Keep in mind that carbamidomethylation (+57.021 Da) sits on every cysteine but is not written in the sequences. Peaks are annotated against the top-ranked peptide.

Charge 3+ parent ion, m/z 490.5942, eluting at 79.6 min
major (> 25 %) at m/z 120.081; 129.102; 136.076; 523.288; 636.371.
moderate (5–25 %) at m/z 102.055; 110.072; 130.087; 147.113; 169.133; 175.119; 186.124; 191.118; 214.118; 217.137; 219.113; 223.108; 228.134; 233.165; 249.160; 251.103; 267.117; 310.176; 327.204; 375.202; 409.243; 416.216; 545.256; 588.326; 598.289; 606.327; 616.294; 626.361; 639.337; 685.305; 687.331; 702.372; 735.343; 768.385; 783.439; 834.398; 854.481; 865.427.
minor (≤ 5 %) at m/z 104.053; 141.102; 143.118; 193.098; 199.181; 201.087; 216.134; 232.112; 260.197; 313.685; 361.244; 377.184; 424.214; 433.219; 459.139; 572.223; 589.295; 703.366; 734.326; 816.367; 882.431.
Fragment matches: y1 +K = 147.11, y2 +Y = 310.18, y3 +V = 409.24, y4 +N = 523.29, y5 +L = 636.37, y6 +F = 783.44, y7 +A = 854.48, b2 +SK = 216.13, b4 +EA = 416.22, b5 +E = 545.26, b6 +A = 616.29, b7 +A = 687.33, b8 +F = 834.40, y1-H2O = 129.10, y1-NH3 = 130.09, b6-H2O = 598.29, internal NV-CO = 186.12, internal AF-CO = 191.12, internal EA = 201.09, internal NV = 214.12, internal AF = 219.11, internal LN = 228.13, internal LNV = 327.20, internal FLN = 375.20, internal NVY = 377.18, E immonium = 102.06, F immonium = 120.08, Y immonium = 136.08
Top candidate: SKEAEAAFLNVYK (prob. 99%)
Modified residues: none | Chemical formula: C67H104N16O21 | Share of listed intensity explained: 68% | Bonds covered: 10 of 12 | From protein: Homeobox protein cut-like 1 (CUX1, P39880) | Location: 71-83 | Order taken from the database: S1-K2, E3-A4

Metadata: Sampled organism(s): Homo sapiens. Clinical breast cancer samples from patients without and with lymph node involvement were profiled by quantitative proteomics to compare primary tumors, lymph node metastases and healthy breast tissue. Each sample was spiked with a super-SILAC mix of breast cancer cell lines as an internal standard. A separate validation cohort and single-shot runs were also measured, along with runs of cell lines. Sample conditions: strain: MCF7; material: cell line. Digestion enzyme: trypsin. The data were collected using HCD fragmentation.